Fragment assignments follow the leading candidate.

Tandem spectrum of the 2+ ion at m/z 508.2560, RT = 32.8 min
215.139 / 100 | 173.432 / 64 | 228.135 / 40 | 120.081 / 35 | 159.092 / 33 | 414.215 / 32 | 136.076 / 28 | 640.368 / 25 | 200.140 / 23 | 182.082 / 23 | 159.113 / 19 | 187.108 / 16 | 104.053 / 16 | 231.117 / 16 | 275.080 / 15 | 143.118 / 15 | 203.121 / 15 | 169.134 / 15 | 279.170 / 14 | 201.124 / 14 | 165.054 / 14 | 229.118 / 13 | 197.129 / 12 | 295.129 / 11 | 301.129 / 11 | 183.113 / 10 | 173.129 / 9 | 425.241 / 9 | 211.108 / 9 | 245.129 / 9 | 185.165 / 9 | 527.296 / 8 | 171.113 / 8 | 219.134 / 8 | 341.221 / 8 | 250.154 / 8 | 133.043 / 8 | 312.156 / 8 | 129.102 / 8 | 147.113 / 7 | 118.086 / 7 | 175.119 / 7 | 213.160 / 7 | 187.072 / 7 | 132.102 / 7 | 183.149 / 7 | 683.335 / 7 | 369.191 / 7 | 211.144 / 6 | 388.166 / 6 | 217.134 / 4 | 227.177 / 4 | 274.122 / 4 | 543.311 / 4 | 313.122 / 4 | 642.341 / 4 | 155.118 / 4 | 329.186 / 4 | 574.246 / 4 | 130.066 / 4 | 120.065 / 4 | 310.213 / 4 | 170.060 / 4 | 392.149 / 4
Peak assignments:
y1+ +V	118.086
y2+ +P	215.139
y3+ +N	329.186
b2+ +IN	228.135
b3+ +W	414.215
b4+ +I	527.296
y2-H2O+	197.129
y3-NH3+	312.156
b2-NH3+	211.108
a2+	200.140
internal IC[+57.0215]N	388.166
internal NWIC[+57.0215]	574.246
immonium C(cam)	133.043
immonium W	159.092
Best hit: INWIC[+57.0215]NPV
Confidence: 0.99
Molecular formula: C46H70N12O12S | Precursor error: +1.7 ppm | Bonds covered: 6 of 7 | Measured neutral mass: 1014.497 Da | Peptide ends: one end was not made by the enzyme | Order taken from the database: I1-N2

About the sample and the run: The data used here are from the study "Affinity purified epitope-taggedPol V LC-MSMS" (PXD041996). Taxonomy: Arabidopsis thaliana. Conditions of this sample: strain: T87 cell line; material: cultured cells; genotype: stably expressing 3xFLAG-10xHis-NRPE1 and GFP; extract: anti-FLAG affinity purified Pol V complex; medium: JPL3 medium. Digestion enzyme: trypsin. Acquisition details: instrument Q Exactive, fragmentation HCD.